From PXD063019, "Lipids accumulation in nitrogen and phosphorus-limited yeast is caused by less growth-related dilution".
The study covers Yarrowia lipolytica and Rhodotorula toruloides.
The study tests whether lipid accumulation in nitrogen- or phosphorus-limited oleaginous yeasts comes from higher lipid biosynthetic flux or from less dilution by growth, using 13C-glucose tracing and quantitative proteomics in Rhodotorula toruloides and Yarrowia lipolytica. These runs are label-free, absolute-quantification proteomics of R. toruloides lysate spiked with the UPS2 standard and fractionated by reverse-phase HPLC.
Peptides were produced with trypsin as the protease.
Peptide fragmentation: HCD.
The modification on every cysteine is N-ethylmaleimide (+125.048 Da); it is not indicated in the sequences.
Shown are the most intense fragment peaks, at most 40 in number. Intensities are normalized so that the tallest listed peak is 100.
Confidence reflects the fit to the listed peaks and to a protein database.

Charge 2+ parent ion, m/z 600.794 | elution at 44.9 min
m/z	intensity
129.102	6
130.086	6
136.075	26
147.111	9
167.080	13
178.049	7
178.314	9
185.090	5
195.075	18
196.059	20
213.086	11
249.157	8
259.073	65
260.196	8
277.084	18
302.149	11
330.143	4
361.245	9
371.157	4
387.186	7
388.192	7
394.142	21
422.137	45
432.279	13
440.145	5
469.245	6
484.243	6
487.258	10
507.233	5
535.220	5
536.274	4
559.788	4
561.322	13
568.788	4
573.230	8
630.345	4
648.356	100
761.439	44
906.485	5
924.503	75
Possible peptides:
- EM[Oxidation]YLSEATLK (prob. 99%)
Modifications: oxidation on M2
Elemental formula: C52H85N11O19S
Monoisotopic mass: 1199.5744 Da
Matched intensity: 73%
Bonds covered: 9 of 9
From protein: Protein mago nashi (FGENESH: predicted gene_7.502, A0A0K3CM30)
Location: 49-58
Residues whose order the peaks leave open: none
What each peak is:
| m/z | ion |
|---|---|
| 129.102 | y1-H2O |
| 130.086 | y1-NH3 |
| 136.075 | imm. Y |
| 147.111 | y1 |
| 213.086 | b2-CH4SO |
| 259.073 | b2-H2O |
| 260.196 | y2 |
| 277.084 | b2 |
| 361.245 | y3 |
| 422.137 | b3-H2O |
| 432.279 | y4 |
| 440.145 | b3 |
| 535.220 | b4-H2O |
| 536.274 | y9^2+ |
| 561.322 | y5 |
| 630.345 | y6-H2O |
| 648.356 | y6 |
| 761.439 | y7 |
| 906.485 | y8-H2O |
| 924.503 | y8 |